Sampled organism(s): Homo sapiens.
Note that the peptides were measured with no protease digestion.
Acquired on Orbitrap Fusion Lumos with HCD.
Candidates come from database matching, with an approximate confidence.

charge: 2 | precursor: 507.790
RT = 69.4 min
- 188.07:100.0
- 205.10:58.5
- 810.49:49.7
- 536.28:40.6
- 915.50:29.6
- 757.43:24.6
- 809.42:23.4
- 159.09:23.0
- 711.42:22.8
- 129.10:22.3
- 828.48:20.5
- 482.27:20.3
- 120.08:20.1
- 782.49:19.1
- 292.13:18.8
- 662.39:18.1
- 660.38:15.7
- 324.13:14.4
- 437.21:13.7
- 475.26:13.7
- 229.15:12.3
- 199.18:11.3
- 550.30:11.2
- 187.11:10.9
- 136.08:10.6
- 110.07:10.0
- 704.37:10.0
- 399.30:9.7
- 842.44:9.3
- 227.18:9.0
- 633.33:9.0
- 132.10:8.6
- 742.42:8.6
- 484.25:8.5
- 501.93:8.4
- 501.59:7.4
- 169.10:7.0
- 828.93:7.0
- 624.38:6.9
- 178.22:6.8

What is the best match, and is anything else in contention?
VSAPRSLVW (0.99)

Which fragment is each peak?
205.10 = y(1) | 810.49 = b(8) | 915.50 = y(8) | 757.43 = y(6) | 159.09 = imm. W | 711.42 = b(7) | 828.48 = y(7) | 782.49 = a(8) | 660.38 = y(5) | 187.11 = b(2) | 169.10 = b(2)-H2O

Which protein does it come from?
Protein O-glucosyltransferase 3 (POGLUT3, Q7Z4H8), residues 27 to 35.

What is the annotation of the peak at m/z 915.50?
m/z 915.50 corresponds to y(8), i.e. the last 8 residues (SAPRSLVW), charge 1+.